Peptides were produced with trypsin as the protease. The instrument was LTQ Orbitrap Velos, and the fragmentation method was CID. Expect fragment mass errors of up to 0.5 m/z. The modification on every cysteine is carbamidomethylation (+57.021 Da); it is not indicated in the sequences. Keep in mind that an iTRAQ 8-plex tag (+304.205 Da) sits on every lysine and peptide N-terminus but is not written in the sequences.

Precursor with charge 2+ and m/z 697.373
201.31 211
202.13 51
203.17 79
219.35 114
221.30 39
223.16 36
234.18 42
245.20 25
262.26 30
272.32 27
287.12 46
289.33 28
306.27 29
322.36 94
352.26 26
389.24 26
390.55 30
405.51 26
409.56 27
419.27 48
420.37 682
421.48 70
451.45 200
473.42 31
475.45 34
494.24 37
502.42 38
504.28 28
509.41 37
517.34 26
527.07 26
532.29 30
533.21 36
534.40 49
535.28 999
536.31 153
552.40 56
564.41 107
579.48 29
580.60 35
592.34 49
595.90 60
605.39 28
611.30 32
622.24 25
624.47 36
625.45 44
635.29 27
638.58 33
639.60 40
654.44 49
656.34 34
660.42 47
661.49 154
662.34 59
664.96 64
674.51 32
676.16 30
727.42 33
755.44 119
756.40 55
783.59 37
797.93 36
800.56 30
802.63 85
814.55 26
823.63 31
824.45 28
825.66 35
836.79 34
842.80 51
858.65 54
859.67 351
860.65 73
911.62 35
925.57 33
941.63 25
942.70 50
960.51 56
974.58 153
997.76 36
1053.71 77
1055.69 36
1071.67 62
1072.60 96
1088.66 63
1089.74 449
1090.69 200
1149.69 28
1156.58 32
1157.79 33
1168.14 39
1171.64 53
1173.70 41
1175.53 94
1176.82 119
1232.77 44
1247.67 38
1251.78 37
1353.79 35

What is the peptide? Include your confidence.
DDGYSTK
Reliability: 99%

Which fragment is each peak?
451.45 -> y1, 552.40 -> y2, 639.60 -> y3, 802.63 -> y4, 859.67 -> y5, 974.58 -> y6, 420.37 -> b1, 535.28 -> b2, 592.34 -> b3, 755.44 -> b4, 517.34 -> b2-H2O, 925.57 -> b6-H2O, 564.41 -> a3, 727.42 -> a4, 814.55 -> a5, 421.48 -> b1 isotope, 536.31 -> b2 isotope, 756.40 -> b4 isotope, 860.65 -> y5 isotope